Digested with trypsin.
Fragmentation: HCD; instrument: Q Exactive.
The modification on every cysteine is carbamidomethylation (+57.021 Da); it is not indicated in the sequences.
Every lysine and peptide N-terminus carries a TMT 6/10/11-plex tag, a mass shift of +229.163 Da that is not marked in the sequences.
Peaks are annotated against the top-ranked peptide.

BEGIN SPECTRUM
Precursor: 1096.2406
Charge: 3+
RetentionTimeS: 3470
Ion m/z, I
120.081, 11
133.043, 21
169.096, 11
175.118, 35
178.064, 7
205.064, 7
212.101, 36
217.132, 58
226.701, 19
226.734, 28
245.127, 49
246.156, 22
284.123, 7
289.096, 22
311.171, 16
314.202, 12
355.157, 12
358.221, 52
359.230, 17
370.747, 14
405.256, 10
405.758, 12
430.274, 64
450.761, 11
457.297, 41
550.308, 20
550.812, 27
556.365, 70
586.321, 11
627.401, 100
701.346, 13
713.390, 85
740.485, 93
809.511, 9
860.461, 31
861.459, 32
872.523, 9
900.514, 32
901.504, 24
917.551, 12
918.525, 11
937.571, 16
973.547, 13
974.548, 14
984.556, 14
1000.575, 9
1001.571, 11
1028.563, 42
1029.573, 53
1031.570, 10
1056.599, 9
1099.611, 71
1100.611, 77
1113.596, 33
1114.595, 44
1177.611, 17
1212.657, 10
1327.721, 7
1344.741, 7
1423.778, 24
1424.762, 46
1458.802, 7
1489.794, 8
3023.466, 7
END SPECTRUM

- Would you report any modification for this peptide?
  Yes. Reportable: oxidation on M19.

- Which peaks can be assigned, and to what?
  175.12 y1, 246.16 y2, 430.27 y4, 713.39 y7, 860.46 y8, 973.55 y9, 1177.61 y11, 457.30 b2, 556.37 b3, 627.40 b4, 740.49 b5, 900.51 b6, 1028.56 b7, 1099.61 b8, 1113.60 y11-64, 1212.66 y12-64, 1423.78 y14-64, 872.52 a6, 1000.58 a7, 169.10 int. AP, 205.06 int. GM[+15.9949], 212.10 int. PN, 217.13 int. PF-28, 245.13 int. PF, 284.12 int. PAD, 289.10 int. CQ, 311.17 int. PNV, 355.16 int. PADA, 586.32 int. PFLLD, 701.35 int. PFLLDD, 120.08 Imm-F, 133.04 Imm-C(cam), 861.46 y8 M+1, 901.50 b6 M+1, 974.55 y9 M+1, 1001.57 a7 M+1, 1029.57 b7 M+1, 1100.61 b8 M+1, 1114.60 y11-64 M+1

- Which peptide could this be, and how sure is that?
  1. QVVALCQAPFLLDDPNVGM[+15.9949]LFPADAIAR	0.99